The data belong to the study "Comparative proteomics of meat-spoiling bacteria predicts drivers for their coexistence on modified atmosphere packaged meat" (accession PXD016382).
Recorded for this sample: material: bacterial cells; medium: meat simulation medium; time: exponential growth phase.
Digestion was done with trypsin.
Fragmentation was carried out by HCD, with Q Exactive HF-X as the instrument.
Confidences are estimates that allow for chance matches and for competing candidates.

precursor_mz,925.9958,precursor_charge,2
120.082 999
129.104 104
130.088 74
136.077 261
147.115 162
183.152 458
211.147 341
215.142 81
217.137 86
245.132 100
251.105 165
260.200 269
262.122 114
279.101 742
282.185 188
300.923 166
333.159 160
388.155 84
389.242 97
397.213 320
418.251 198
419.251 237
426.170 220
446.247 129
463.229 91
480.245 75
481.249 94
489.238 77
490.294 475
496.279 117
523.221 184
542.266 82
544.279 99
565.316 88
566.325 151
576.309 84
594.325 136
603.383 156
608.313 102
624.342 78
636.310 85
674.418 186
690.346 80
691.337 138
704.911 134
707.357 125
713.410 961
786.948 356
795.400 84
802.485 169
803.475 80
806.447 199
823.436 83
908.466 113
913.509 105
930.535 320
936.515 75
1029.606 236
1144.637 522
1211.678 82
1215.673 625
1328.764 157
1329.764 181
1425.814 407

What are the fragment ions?
147.115 y1; 260.200 y2; 389.242 y3; 490.294 y4; 603.383 y5; 674.418 y6; 802.485 y7; 930.535 y8; 1029.606 y9; 1144.637 y10; 1215.673 y11; 1328.764 y12; 1425.814 y13; 713.410 y13 2+; 786.948 y14 2+; 279.101 b2; 426.170 b3; 523.221 b4; 636.310 b5; 129.104 y1-H2O; 130.088 y1-NH3; 913.509 y8-NH3; 251.105 a2; 608.313 a5; 183.152 int. PL-CO; 211.147 int. PL; 215.142 int. IT; 217.137 int. FP-CO; 245.132 int. FP; 282.185 int. PLA; 397.213 int. PLAD; 496.279 int. PLADV; 624.342 int. PLADVQ; 120.082 Imm-F; 136.077 Imm-Y; 1329.764 y12 isotope

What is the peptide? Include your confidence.
YDFPLADVQQAITELK - confident, 99%

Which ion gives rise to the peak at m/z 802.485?
Ion: y7. m/z: 802.485. Corresponds to the last 7 residues (QAITELK), charge 1+.

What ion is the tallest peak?
The ion Imm-F gives the peak at m/z 120.082; it corresponds to the immonium ion of phenylalanine.

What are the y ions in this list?
y1, y2, y3, y4, y5, y6, y7, y8, y9, y10, y11, y12, y13 and y14.